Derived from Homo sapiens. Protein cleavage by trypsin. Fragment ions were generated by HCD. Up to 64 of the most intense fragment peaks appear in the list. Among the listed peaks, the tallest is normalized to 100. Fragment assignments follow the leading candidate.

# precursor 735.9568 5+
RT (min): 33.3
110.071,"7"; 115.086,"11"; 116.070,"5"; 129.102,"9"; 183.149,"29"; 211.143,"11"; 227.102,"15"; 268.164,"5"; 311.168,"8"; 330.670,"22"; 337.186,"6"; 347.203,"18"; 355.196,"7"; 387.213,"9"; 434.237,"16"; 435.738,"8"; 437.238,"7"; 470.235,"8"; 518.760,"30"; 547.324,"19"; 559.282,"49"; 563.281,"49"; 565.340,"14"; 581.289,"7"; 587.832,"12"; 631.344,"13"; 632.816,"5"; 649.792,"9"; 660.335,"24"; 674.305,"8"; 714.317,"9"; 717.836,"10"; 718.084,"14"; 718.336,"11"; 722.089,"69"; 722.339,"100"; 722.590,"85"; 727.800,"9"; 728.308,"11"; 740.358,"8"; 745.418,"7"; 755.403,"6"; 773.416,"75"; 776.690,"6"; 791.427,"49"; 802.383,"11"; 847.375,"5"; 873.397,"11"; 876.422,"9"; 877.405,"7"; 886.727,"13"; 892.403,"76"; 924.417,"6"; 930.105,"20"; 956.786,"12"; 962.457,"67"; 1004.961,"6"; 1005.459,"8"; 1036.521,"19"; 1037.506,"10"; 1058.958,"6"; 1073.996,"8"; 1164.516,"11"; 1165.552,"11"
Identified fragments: y3 +ATR (347.203), y5 +PD (559.282), y6 +D (674.305), y8++ +HK (470.235), y9 +P (1036.521), y9++ (518.760), y10 +E (1165.552), y11++ +V (632.816), y13++ +NT (740.358), y16++ +SGQ (876.422), y18++ +EQ (1004.961), y23+++ (873.397), y24+++ +G (892.403), y25+++ +L (930.105), y26+++ +P (962.457), b2 +EP (227.102), b3 +K (355.196), b5 +PE (581.289), b7 +PL (791.427), b3-H2O (337.186), b4-H2O (434.237), b5-H2O (563.281), b6-H2O (660.335), b6-H2O++ (330.670), b7-H2O (773.416), b7-H2O++ (387.213), b8-H2O++ (435.738), internal PL-CO (183.149), internal PL (211.143), internal PLG (268.164), internal PEPL (437.238), immonium H (110.071), y18++ 13C (1005.459)
First choice: EPKPEPLPLGSQQEHEQSGQNTVEPHKDPDATR - 99%
Mods: none
Calculated monoisotopic mass: 3674.7561 Da
Backbone bonds with an ion: 17 of 32
Source protein: Zinc finger protein 592 (ZNF592, Q92610)
Location: 204-236
Species: Homo sapiens
Neutral mass: 3674.748 Da